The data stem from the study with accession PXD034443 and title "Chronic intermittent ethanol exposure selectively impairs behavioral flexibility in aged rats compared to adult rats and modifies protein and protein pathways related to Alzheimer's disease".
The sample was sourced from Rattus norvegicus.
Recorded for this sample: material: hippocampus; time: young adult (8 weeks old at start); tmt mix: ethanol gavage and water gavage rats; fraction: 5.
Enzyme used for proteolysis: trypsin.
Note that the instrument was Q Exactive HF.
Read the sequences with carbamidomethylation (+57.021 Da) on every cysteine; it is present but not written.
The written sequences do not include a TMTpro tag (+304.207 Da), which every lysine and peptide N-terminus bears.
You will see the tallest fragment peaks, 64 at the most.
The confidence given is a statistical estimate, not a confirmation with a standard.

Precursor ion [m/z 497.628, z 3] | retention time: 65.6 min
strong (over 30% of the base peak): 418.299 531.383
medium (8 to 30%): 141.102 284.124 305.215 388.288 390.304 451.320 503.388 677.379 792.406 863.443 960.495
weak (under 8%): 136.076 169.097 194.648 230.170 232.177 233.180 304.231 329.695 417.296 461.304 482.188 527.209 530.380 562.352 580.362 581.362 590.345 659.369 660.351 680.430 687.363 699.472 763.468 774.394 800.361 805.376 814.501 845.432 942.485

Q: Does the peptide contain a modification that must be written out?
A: Yes. Modification entry: ammonia loss on N6.

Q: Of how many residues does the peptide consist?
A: 8 residues.

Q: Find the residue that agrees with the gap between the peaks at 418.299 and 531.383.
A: The gap equals 113.084 and corresponds to leucine or isoleucine (L/I), which has a residue mass of 113.084.

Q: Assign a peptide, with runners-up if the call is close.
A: LIPADN(-17.03)EK
How sure: 90%

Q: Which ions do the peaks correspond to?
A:
141.10 int(PA-CO)
169.10 int(PA)
284.12 int(PAD)
305.22 cleaved tag
390.30 a1
418.30 b1
451.32 y1
503.39 a2
531.38 b2
562.35 y2-H2O
580.36 y2
659.37 y3-H2O
660.35 y3-NH3
677.38 y3
699.47 b4
774.39 y4-H2O
792.41 y4
814.50 b5
845.43 y5-H2O
863.44 y5
942.49 y6-H2O
960.50 y6

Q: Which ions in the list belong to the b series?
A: b1, b2, b4 and b5.

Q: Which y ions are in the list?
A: y1, y2, y3, y4, y5 and y6.